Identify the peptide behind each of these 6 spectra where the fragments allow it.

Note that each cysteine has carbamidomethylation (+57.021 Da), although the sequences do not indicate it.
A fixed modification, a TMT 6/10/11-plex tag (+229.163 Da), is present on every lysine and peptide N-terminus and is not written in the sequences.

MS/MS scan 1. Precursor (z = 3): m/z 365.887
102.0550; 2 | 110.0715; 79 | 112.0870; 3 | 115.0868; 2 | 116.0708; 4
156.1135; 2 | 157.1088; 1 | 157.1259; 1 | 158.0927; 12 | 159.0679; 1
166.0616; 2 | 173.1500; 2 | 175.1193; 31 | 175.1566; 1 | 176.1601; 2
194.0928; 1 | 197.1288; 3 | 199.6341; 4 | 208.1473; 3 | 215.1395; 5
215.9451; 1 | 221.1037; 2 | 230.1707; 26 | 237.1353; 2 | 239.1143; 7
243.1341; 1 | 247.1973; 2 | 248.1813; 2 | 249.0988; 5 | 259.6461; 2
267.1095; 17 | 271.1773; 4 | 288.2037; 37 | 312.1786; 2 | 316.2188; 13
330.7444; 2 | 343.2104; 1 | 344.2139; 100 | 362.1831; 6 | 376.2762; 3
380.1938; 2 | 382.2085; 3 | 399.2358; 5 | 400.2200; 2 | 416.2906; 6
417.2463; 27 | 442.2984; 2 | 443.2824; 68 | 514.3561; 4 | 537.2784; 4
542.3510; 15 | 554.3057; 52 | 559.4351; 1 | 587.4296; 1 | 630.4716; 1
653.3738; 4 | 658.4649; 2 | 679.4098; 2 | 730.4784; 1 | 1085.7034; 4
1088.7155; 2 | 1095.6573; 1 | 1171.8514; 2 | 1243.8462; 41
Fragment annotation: y1 +R 175.12 | y2 +L 288.20 | y3 +E 417.25 | y4 +H 554.31 | y5 +V 653.37 | b1 +N 344.21 | b2 +V 443.28 | b3 +V 542.35 | b4 +H 679.41 | y1-H2O 157.11 | y1-NH3 158.09 | y2-NH3 271.18 | y3-H2O 399.24 | y3-NH3 400.22 | y4-NH3 537.28 | a1 316.22 | a3 514.36 | internal-EL-CO 215.14 | internal-VH 237.14 | internal-HE-CO 239.11 | internal-EL 243.13 | internal-HE-H2O 249.10 | internal-HE 267.11 | internal-HEL-H2O 362.18 | internal-HEL 380.19 | imm. E 102.06 | imm. H 110.07 | imm. R-NH3 112.09 | cleaved tag 230.17
Peptide candidates:
1. NVVHELR (0.95)
Mods: only the fixed ones | Chemical formula: C45[13C]4H83N14[15N]O13 | Bond coverage: 6 of 6 | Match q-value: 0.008

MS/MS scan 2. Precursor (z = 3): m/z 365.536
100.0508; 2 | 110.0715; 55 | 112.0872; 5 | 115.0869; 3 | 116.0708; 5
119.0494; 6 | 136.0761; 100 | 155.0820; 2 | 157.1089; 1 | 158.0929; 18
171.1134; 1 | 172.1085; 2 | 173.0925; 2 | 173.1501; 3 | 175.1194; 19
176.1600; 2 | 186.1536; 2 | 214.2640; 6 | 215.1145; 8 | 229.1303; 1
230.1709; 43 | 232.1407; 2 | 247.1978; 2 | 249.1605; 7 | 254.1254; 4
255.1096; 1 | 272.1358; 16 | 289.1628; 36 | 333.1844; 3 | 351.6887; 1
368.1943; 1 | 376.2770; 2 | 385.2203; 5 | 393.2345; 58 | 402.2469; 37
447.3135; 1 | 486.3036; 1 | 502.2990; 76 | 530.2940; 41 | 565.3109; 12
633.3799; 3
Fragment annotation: y1 +R 175.12 | y2 +G 232.14 | y3 +G 289.16 | y4 +L 402.25 | y5 +Y 565.31 | y6++ +H 351.69 | b1 +Y 393.23 | b2 +H 530.29 | y1-H2O 157.11 | y1-NH3 158.09 | y2-NH3 215.11 | y3-NH3 272.14 | y4-NH3 385.22 | a2 502.30 | internal-LG 171.11 | imm. H 110.07 | imm. R-NH3 112.09 | imm. Y 136.08 | cleaved tag 230.17
Peptide candidates:
1. YHYLGGR (0.95)
Mods: only the fixed ones | Chemical formula: C48[13C]4H76N13[15N]O12 | Bond coverage: 6 of 6 | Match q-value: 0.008

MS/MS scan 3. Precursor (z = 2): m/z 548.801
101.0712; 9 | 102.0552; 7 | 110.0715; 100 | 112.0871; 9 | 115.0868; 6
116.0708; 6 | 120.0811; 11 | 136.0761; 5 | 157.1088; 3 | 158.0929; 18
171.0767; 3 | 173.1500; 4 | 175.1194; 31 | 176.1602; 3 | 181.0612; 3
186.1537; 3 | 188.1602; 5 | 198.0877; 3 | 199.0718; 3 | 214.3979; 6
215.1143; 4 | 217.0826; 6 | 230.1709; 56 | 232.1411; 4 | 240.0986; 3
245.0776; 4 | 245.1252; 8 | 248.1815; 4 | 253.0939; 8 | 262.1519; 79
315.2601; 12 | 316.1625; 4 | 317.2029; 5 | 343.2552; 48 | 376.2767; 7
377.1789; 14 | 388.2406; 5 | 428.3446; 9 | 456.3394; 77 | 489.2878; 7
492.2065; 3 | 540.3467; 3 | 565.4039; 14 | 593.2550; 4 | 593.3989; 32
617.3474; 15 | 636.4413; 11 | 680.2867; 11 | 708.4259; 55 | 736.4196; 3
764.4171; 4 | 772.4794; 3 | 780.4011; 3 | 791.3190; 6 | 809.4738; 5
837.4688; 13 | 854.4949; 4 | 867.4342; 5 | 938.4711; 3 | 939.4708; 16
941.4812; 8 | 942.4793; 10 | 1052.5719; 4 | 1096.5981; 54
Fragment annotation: y1 +R 175.12 | y2 +G 232.14 | y7 780.40 | b1 +S 317.20 | b2 +A 388.24 | b3 +T 489.29 | b4 +Q 617.35 | b5 +F 764.42 | y1-H2O 157.11 | y1-NH3 158.09 | y2-NH3 215.11 | y3-NH3 316.16 | a5 736.42 | p 1096.60 | imm. Q 101.07 | imm. R-NH3 112.09 | imm. F 120.08 | cleaved tag 230.17
Peptide candidates:
1. SATQFTGR (0.90)
Mods: only the fixed ones | Chemical formula: C44[13C]4H78N13[15N]O15 | Bond coverage: 7 of 7 | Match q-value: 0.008

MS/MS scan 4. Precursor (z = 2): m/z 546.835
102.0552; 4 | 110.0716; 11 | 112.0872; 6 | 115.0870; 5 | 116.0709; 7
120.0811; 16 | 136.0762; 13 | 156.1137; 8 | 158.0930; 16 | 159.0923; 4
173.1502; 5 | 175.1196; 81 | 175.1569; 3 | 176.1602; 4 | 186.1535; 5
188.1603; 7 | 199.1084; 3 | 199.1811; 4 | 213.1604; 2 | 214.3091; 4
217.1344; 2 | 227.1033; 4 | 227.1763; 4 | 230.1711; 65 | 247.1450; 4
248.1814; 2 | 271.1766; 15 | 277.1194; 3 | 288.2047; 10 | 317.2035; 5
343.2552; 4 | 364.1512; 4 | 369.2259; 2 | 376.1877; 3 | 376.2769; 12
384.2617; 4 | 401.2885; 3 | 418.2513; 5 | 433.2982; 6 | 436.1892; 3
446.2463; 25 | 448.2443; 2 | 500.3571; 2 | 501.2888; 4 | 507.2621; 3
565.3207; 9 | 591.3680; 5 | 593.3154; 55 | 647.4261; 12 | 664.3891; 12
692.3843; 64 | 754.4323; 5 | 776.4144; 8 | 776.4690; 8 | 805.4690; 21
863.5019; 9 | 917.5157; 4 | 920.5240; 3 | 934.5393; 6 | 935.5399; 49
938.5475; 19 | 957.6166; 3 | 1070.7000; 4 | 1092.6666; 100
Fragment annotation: y1 +R 175.12 | y2 +L 288.20 | y3 +I 401.29 | y4 +V 500.36 | y5 +F 647.43 | y6 +E 776.47 | b1 +S 317.20 | b2 +E 446.25 | b3 +F 593.32 | b4 +V 692.38 | b5 +I 805.47 | y1-NH3 158.09 | y2-NH3 271.18 | y3-NH3 384.26 | a2 418.25 | a3 565.32 | a4 664.39 | p 1092.67 | internal-IL-CO 199.18 | internal-VI 213.16 | internal-IL 227.18 | internal-FV 247.15 | internal-EF 277.12 | internal-EFV 376.19 | imm. E 102.06 | imm. R-NH3 112.09 | imm. F 120.08 | cleaved tag 230.17
Peptide candidates:
1. SEFVILR (0.90)
Mods: only the fixed ones | Chemical formula: C48[13C]4H86N11[15N]O13 | Bond coverage: 6 of 6 | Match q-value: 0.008

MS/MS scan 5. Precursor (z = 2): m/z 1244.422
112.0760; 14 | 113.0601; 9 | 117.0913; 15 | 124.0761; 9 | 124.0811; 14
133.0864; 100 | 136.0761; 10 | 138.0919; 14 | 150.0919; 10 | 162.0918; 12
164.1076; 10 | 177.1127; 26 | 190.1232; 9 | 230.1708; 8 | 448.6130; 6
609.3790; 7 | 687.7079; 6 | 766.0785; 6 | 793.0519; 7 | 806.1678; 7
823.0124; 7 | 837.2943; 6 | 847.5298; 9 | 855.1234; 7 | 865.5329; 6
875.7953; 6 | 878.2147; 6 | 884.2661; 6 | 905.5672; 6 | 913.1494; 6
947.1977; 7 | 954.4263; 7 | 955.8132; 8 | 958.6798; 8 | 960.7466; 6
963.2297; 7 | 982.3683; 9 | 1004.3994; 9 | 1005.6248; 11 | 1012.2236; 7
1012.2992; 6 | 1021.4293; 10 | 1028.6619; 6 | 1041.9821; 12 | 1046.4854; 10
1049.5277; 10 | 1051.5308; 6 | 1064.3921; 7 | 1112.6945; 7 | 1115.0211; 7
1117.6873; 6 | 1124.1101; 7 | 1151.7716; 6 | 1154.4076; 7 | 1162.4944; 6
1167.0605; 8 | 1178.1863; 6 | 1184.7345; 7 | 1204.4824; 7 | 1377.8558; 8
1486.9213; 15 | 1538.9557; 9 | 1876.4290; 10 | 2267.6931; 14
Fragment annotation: none
Peptide candidates: none found

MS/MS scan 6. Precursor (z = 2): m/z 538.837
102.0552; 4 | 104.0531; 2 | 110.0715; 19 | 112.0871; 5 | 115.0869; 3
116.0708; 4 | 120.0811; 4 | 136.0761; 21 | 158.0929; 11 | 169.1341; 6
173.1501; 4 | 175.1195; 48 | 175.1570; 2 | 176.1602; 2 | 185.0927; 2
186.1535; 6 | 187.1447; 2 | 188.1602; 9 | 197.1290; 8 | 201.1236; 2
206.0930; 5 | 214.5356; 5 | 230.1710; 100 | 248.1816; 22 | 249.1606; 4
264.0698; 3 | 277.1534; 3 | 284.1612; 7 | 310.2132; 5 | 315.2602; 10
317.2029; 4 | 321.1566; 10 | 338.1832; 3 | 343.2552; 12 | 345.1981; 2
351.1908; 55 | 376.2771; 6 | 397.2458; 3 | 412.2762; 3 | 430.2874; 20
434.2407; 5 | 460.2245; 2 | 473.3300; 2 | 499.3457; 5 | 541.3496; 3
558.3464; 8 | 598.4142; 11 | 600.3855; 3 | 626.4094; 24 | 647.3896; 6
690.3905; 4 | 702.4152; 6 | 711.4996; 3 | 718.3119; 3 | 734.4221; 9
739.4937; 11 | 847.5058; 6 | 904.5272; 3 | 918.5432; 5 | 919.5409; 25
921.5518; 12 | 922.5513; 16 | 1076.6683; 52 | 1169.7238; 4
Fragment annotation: y1 +R 175.12 | y2 +Y 338.18 | y5 +PVL 647.39 | y6 +S 734.42 | b1 +L 343.26 | b2 +S 430.29 | b4 +PV 626.41 | b5 +L 739.49 | y1-NH3 158.09 | y2-NH3 321.16 | y3-NH3 434.24 | b2-H2O 412.28 | a1 315.26 | a3 499.35 | a4 598.41 | a5 711.50 | p 1076.67 | internal-SPV 284.16 | internal-PVL 310.21 | internal-SPVL 397.25 | imm. R-NH3 112.09 | imm. Y 136.08 | cleaved tag 230.17
Peptide candidates:
1. LSPVLYR (0.65)
2. other (0.35)

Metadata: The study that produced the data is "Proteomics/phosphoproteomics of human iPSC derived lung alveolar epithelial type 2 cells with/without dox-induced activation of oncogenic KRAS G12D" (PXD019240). Source species: Homo sapiens. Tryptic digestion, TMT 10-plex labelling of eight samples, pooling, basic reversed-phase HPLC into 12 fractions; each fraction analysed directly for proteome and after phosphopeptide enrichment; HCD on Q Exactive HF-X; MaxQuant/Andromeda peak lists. Proteolytic enzyme: trypsin. Measured on Q Exactive HF-X. Peaks come from MaxQuant's processed lists, in which most multiply charged fragments are given as 1+.